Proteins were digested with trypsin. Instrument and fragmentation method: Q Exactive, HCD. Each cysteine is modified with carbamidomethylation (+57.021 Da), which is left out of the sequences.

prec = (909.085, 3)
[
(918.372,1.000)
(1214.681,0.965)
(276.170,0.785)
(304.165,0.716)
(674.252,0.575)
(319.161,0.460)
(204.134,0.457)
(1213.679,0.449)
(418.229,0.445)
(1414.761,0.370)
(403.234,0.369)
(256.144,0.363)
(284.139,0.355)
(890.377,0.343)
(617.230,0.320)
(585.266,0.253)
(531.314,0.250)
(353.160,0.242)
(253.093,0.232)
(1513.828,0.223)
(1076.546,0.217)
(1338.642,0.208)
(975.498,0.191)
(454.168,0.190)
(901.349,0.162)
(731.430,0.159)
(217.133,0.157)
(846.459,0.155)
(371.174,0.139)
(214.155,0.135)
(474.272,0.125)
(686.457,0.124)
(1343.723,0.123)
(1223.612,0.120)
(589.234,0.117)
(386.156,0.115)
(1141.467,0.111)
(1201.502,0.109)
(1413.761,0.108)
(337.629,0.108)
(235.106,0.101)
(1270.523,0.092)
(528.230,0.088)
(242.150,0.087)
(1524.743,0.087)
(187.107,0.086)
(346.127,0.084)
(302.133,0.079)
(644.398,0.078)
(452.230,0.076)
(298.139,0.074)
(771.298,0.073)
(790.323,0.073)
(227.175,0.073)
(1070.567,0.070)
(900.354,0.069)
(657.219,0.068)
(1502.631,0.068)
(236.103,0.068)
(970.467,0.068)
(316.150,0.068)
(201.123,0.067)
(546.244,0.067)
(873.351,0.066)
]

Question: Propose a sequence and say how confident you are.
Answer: HDSNYGPFPWSVDFTEDSLIVDGK
Certainty: 99%

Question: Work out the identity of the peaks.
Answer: y2-NH3 at 187.107; internal SL at 201.123; y2 at 204.134; internal LI at 227.175; b2 at 253.093; internal PW-CO at 256.144; internal PW at 284.139; internal DSL-H2O at 298.139; y3-NH3 at 302.133; internal DSL at 316.150; y3 at 319.161; b6 2+ at 337.629; internal TED at 346.127; b7 2+ at 386.156; y4 at 418.229; b4 at 454.168; y5 at 531.314; internal PWSVD at 585.266; a5 at 589.234; b5 at 617.230; y6 at 644.398; b6 at 674.252; y7 at 731.430; b7 at 771.298; y8 at 846.459; a8 at 890.377; b8-H2O at 900.354; b8-NH3 at 901.349; b8 at 918.372; y9 at 975.498; y10 at 1076.546; b10 at 1201.502; y11 at 1223.612; b11-H2O at 1270.523; y12 at 1338.642; b13 at 1502.631; y14 at 1524.743

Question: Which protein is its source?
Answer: Glyceraldehyde-3-phosphate dehydrogenase C (gapC, P58072), residues 47 to 70.